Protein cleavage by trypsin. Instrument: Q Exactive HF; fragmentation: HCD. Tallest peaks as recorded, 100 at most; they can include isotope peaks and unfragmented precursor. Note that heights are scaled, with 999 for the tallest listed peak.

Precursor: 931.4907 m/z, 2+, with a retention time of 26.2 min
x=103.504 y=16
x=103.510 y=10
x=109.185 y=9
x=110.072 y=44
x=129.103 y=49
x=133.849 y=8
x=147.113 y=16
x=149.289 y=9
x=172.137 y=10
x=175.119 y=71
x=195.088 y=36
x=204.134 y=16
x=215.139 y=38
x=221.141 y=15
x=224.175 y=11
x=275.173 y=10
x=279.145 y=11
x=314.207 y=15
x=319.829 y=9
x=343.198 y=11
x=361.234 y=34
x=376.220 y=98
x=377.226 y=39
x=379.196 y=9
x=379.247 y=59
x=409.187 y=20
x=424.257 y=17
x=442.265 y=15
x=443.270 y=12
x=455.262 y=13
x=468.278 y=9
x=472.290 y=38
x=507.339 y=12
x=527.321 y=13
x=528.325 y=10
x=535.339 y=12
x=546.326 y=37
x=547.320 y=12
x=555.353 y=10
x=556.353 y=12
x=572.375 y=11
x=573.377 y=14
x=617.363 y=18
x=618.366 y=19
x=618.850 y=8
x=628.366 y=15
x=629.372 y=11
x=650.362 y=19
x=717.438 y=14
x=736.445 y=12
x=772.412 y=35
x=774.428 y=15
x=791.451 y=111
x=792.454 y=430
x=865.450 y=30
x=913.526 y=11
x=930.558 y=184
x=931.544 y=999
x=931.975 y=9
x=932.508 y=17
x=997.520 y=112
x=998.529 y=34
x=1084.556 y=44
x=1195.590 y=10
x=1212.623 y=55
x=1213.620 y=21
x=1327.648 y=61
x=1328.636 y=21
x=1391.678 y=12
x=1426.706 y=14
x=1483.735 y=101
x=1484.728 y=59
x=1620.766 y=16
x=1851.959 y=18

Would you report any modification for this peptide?
Nope.

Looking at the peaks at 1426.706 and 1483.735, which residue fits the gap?
The gap amounts to 57.029; the matching residue is glycine (G) at residue mass 57.021.

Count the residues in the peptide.
Residues: 18.

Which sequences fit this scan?
  KIHGVDQSPGAGGWPTVR - 0.99

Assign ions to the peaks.
175.119 (y1+), 472.290 (y4+), 772.412 (y7+), 997.520 (y10+), 1084.556 (y11+), 1212.623 (y12+), 1327.648 (y13+), 1426.706 (y14+), 1483.735 (y15+), 1620.766 (y16+), 379.247 (b3+), 535.339 (b5+), 650.362 (b6+), 865.450 (b8+), 455.262 (y4-NH3+), 1195.590 (y12-NH3+), 224.175 (b2-H2O+), 361.234 (b3-H2O+), 507.339 (a5+), 409.187 (int HGVD), 110.072 (Imm-H), 998.529 (y10+ iso1), 1213.620 (y12+ iso1), 1484.728 (y15+ iso1)

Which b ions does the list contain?
b3, b5, b6 and b8.

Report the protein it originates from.
Uncharacterized protein (PCOR1329_LOCUS85755, A0ABN9YIH1, Prorocentrum cordatum), residues 82 to 99 (shared; other genes: 1).